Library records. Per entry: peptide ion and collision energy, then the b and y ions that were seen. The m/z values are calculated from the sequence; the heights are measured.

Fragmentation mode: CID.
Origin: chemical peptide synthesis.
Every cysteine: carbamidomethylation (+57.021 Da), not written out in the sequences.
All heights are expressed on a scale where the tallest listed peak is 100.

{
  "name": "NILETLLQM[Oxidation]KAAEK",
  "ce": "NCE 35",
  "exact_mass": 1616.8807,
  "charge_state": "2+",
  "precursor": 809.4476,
  "masses": [276.155, 341.218, 347.193, 418.230, 467.755, 470.261, 524.297, 546.325, 571.309, 574.821, 600.836, 636.355, 639.342, 671.874, 684.393, 693.360, 695.884, 736.395, 752.426, 797.477, 821.419, 925.535, 934.503, 1047.587, 1072.571, 1148.634, 1200.666, 1271.703, 1277.677, 1342.740, 1390.761, 1471.782],
  "heights": [9, 14, 9, 17, 9, 11, 3, 14, 11, 14, 11, 14, 17, 6, 20, 26, 100, 20, 23, 29, 20, 6, 37, 11, 9, 29, 9, 11, 20, 17, 11, 31],
  "ann": ["y(2)", "b(3)", "y(3)", "y(4)", "y(8)²⁺", "b(4)", "y(9)²⁺", "y(5)", "b(5)", "y(10)²⁺", "b(10)²⁺", "b(11)²⁺", "y(11)²⁺", "b(12)²⁺", "b(6)", "y(6)", "y(12)²⁺", "b(13)²⁺", "y(13)²⁺", "b(7)", "y(7)", "b(8)", "y(8)", "y(9)", "b(9)", "y(10)", "b(10)", "b(11)", "y(11)", "b(12)", "y(12)", "b(13)"]
}

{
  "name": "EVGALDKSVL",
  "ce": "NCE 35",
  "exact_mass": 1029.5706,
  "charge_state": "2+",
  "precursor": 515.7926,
  "masses": [229.118, 231.170, 286.140, 318.202, 357.177, 373.226, 400.711, 401.737, 446.297, 450.245, 451.271, 470.261, 561.324, 585.288, 674.408, 713.383, 745.445, 800.415, 802.467, 899.483, 901.535],
  "heights": [21, 10, 5, 3, 21, 3, 8, 14, 8, 92, 33, 19, 52, 7, 45, 15, 4, 21, 55, 100, 4],
  "ann": ["b(2)", "y(2)", "b(3)", "y(3)", "b(4)", "y(7)²⁺", "b(8)²⁺", "y(8)²⁺", "y(4)", "b(9)²⁺", "y(9)²⁺", "b(5)", "y(5)", "b(6)", "y(6)", "b(7)", "y(7)", "b(8)", "y(8)", "b(9)", "y(9)"]
}

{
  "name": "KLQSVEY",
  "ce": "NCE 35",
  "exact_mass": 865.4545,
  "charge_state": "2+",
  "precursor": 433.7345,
  "masses": [182.081, 229.142, 242.186, 278.676, 311.124, 343.198, 370.245, 410.192, 457.277, 497.224, 556.345, 625.283, 685.388, 738.367],
  "heights": [72, 4, 23, 2, 14, 39, 6, 15, 6, 3, 31, 65, 100, 3],
  "ann": ["y(1)", "b(4)²⁺", "b(2)", "b(5)²⁺", "y(2)", "b(6)²⁺", "b(3)", "y(3)", "b(4)", "y(4)", "b(5)", "y(5)", "b(6)", "y(6)"]
}

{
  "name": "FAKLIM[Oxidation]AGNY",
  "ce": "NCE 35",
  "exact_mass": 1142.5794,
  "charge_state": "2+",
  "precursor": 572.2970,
  "masses": [182.081, 219.113, 296.124, 347.208, 353.146, 360.709, 396.228, 424.183, 424.739, 460.292, 463.244, 481.760, 498.763, 684.302, 720.411, 791.448, 797.386, 848.470, 925.481, 962.513, 996.518],
  "heights": [17, 19, 24, 16, 18, 2, 2, 58, 17, 36, 2, 77, 6, 21, 100, 43, 26, 36, 33, 47, 4],
  "ann": ["y(1)", "b(2)", "y(2)", "b(3)", "y(3)", "b(6)²⁺", "b(7)²⁺", "y(4)", "b(8)²⁺", "b(4)", "y(8)²⁺", "b(9)²⁺", "y(9)²⁺", "y(6)", "b(6)", "b(7)", "y(7)", "b(8)", "y(8)", "b(9)", "y(9)"]
}

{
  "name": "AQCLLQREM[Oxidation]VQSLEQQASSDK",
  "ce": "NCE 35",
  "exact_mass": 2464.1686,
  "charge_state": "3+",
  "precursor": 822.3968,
  "masses": [262.140, 349.172, 360.134, 382.183, 436.204, 446.704, 473.218, 500.256, 503.246, 507.241, 546.762, 573.773, 586.302, 610.791, 623.308, 635.299, 660.326, 687.337, 714.360, 730.853, 733.843, 763.358, 787.395, 798.365, 851.916, 870.461, 876.415, 892.401, 915.945, 940.444, 979.975, 996.986, 999.504, 1005.485, 1015.493, 1053.528, 1059.009, 1092.517, 1102.525, 1133.544, 1146.539, 1160.039, 1220.575, 1245.608, 1319.644, 1373.666, 1460.698, 1466.679, 1573.782, 1702.825],
  "heights": [3, 11, 6, 4, 27, 3, 5, 3, 1, 20, 3, 25, 14, 10, 39, 22, 16, 70, 21, 40, 11, 41, 64, 11, 43, 10, 39, 85, 35, 45, 43, 47, 13, 33, 71, 37, 49, 70, 14, 100, 15, 18, 29, 21, 10, 8, 2, 1, 2, 2],
  "ann": ["y(2)", "y(3)", "b(3)", "y(7)²⁺", "y(4)", "y(8)²⁺", "b(4)", "b(8)²⁺", "y(9)²⁺", "y(5)", "y(10)²⁺", "b(9)²⁺", "b(5)", "y(11)²⁺", "b(10)²⁺", "y(6)", "y(12)²⁺", "b(11)²⁺", "b(6)", "b(12)²⁺", "y(13)²⁺", "y(7)", "b(13)²⁺", "y(14)²⁺", "b(14)²⁺", "b(7)", "y(15)²⁺", "y(8)", "b(15)²⁺", "y(16)²⁺", "b(16)²⁺", "y(17)²⁺", "b(8)", "y(9)", "b(17)²⁺", "y(18)²⁺", "b(18)²⁺", "y(10)", "b(19)²⁺", "y(19)²⁺", "b(9)", "b(20)²⁺", "y(11)", "b(10)", "y(12)", "b(11)", "b(12)", "y(13)", "b(13)", "b(14)"]
}

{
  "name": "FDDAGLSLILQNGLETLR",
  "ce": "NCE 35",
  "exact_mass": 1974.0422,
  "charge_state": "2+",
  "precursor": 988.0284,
  "masses": [389.251, 449.167, 506.188, 518.293, 522.296, 578.838, 619.272, 631.377, 635.380, 678.896, 688.399, 706.304, 735.438, 763.949, 799.467, 802.442, 819.388, 856.981, 914.494, 930.500, 932.472, 1043.584, 1045.556, 1156.668, 1173.615, 1269.753, 1287.658, 1344.679, 1356.785, 1457.763, 1469.869, 1526.890, 1586.806, 1800.938, 1827.981],
  "heights": [9, 3, 1, 12, 2, 1, 10, 7, 2, 4, 23, 8, 2, 2, 8, 37, 15, 14, 19, 46, 24, 100, 11, 50, 15, 26, 6, 3, 55, 5, 7, 16, 6, 4, 1],
  "ann": ["y(3)", "b(4)", "b(5)", "y(4)", "y(9)²⁺", "y(10)²⁺", "b(6)", "y(5)", "y(11)²⁺", "y(12)²⁺", "y(6)", "b(7)", "y(13)²⁺", "y(14)²⁺", "y(15)²⁺", "y(7)", "b(8)", "y(16)²⁺", "y(17)²⁺", "y(8)", "b(9)", "y(9)", "b(10)", "y(10)", "b(11)", "y(11)", "b(12)", "b(13)", "y(12)", "b(14)", "y(13)", "y(14)", "b(15)", "b(17)", "y(17)"]
}

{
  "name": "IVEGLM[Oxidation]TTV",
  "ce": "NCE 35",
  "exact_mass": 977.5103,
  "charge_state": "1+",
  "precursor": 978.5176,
  "masses": [342.202, 399.224, 467.217, 512.308, 637.323, 659.343, 760.391, 766.365, 861.439],
  "heights": [3, 1, 12, 18, 18, 38, 42, 58, 100],
  "ann": ["b(3)", "b(4)", "y(4)", "b(5)", "y(6)", "b(6)", "b(7)", "y(7)", "b(8)"]
}

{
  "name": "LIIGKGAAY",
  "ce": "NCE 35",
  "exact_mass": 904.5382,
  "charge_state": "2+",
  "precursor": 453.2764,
  "masses": [182.081, 227.175, 253.118, 340.259, 362.739, 397.281, 566.293, 653.434, 679.377, 724.472, 792.461],
  "heights": [5, 38, 2, 10, 2, 2, 18, 2, 100, 9, 1],
  "ann": ["y(1)", "b(2)", "y(2)", "b(3)", "b(8)²⁺", "b(4)", "y(6)", "b(7)", "y(7)", "b(8)", "y(8)"]
}

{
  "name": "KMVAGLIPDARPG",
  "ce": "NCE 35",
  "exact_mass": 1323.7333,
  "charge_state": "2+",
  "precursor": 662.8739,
  "masses": [260.143, 329.193, 359.211, 400.230, 430.248, 483.772, 487.270, 498.781, 515.257, 533.306, 576.832, 598.826, 600.354, 612.310, 625.358, 713.438, 725.394, 810.491, 838.478, 895.500, 925.518, 966.537, 996.555, 1065.605, 1152.656, 1196.646],
  "heights": [2, 2, 8, 100, 11, 1, 6, 2, 4, 1, 24, 3, 26, 89, 9, 68, 37, 2, 11, 34, 96, 32, 1, 23, 2, 13],
  "ann": ["b(2)", "y(3)", "b(3)", "y(4)", "b(4)", "y(10)²⁺", "b(5)", "b(10)²⁺", "y(5)", "y(11)²⁺", "b(11)²⁺", "y(12)²⁺", "b(6)", "y(6)", "b(12)²⁺", "b(7)", "y(7)", "b(8)", "y(8)", "y(9)", "b(9)", "y(10)", "b(10)", "y(11)", "b(11)", "y(12)"]
}

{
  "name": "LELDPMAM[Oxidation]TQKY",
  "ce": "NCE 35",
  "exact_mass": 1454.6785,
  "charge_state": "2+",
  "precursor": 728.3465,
  "masses": [243.134, 310.176, 356.218, 438.235, 471.245, 493.228, 539.282, 550.741, 568.298, 607.283, 637.810, 671.805, 686.318, 699.338, 757.355, 770.375, 888.395, 917.411, 985.448, 1018.458, 1100.475, 1146.517, 1213.559, 1274.612, 1342.602],
  "heights": [31, 11, 9, 3, 43, 31, 15, 3, 2, 31, 25, 4, 7, 11, 10, 8, 3, 17, 100, 6, 30, 20, 26, 2, 2],
  "ann": ["b(2)", "y(2)", "b(3)", "y(3)", "b(4)", "y(8)²⁺", "y(4)", "y(9)²⁺", "b(5)", "y(10)²⁺", "b(11)²⁺", "y(11)²⁺", "y(5)", "b(6)", "y(6)", "b(7)", "y(7)", "b(8)", "y(8)", "b(9)", "y(9)", "b(10)", "y(10)", "b(11)", "y(11)"]
}

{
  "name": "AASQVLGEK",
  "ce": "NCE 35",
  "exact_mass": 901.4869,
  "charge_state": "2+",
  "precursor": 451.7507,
  "masses": [143.081, 230.114, 276.155, 333.177, 358.172, 380.714, 416.232, 446.261, 545.329, 570.325, 673.388, 756.389, 760.420],
  "heights": [14, 10, 5, 48, 5, 100, 10, 19, 24, 29, 14, 10, 86],
  "ann": ["b(2)", "b(3)", "y(2)", "y(3)", "b(4)", "y(7)²⁺", "y(8)²⁺", "y(4)", "y(5)", "b(6)", "y(6)", "b(8)", "y(7)"]
}

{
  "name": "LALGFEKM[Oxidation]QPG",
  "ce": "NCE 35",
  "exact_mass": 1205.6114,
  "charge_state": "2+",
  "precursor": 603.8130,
  "masses": [173.092, 185.128, 298.213, 301.151, 355.234, 426.700, 448.186, 453.741, 455.210, 502.302, 511.752, 517.771, 547.271, 566.297, 576.281, 631.345, 705.324, 759.440, 852.392, 906.475, 909.413, 1022.498, 1034.534],
  "heights": [8, 2, 4, 2, 3, 2, 3, 2, 2, 9, 57, 15, 7, 27, 17, 7, 18, 3, 11, 10, 23, 5, 100],
  "ann": ["y(2)", "b(2)", "b(3)", "y(3)", "b(4)", "y(7)²⁺", "y(4)", "b(8)²⁺", "y(8)²⁺", "b(5)", "y(9)²⁺", "b(9)²⁺", "y(10)²⁺", "b(10)²⁺", "y(5)", "b(6)", "y(6)", "b(7)", "y(7)", "b(8)", "y(8)", "y(9)", "b(9)"]
}